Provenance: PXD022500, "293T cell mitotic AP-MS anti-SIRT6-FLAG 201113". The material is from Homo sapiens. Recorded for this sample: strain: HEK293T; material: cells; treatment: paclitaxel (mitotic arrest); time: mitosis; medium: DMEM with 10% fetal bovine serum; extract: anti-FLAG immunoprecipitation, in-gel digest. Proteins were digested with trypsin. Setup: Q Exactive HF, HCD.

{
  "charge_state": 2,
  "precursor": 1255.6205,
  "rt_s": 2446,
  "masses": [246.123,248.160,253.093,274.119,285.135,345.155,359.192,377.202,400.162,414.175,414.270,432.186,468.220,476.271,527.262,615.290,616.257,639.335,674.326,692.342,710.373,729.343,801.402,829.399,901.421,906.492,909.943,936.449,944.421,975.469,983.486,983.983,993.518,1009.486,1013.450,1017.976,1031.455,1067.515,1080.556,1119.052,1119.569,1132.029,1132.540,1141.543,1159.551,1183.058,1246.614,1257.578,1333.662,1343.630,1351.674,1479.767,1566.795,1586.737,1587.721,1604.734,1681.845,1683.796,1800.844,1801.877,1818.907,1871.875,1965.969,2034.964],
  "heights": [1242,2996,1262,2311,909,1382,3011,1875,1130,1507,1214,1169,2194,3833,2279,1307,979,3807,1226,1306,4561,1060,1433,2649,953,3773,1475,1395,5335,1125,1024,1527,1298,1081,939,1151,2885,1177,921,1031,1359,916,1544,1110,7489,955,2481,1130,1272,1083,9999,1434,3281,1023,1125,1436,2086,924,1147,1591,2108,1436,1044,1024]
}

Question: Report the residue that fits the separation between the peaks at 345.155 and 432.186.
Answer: They sit 87.031 apart, and that matches serine (S) (residue mass 87.032).

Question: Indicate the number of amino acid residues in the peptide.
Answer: Residue count: 23.

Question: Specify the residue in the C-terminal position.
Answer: Lysine (K).

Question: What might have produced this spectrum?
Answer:
1. SWASLFHDSKPSSSSPVAYVETK (0.99)

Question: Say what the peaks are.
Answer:
246.12,a2
248.16,y2
253.09,internal HD
274.12,b2
285.14,internal FH
345.16,b3
359.19,y3-H2O
377.20,y3
400.16,internal FHD
414.18,b4-H2O
432.19,b4
468.22,internal HDSK
476.27,y4
527.26,b5-H2O
639.34,y5
674.33,b6-H2O
692.34,b6
710.37,y6
801.40,a7
829.40,b7
901.42,y17-NH3++
906.49,y8
909.94,y17++
936.45,b18++
944.42,b8
983.49,y18++
983.98,y18++ 13C
993.52,y9
1013.45,b9-H2O
1017.98,b19++
1031.46,b9
1067.52,b20++
1080.56,y10
1119.05,y21++
1132.03,b21++
1132.54,b21++ 13C
1141.54,b10-H2O
1159.55,b10
1246.61,precursor-H2O++
1333.66,y13-H2O
1343.63,b12
1351.67,y13
1479.77,y14
1566.80,y15
1586.74,b15-H2O
1587.72,b15-NH3
1604.73,b15
1681.85,y16
1683.80,b16-H2O
1800.84,b17
1801.88,y17-NH3
1818.91,y17
1871.88,b18
1965.97,y18
2034.96,b19

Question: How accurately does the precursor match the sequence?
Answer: The calculated m/z equals 1255.6135; accordingly, the error equals +5.5 ppm.

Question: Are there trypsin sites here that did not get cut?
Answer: There are none.

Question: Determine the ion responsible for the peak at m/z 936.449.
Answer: The annotation at m/z 936.449 is b18++, which stands for the first 18 residues (SWASLFHDSKPSSSSPVA), charge 2+.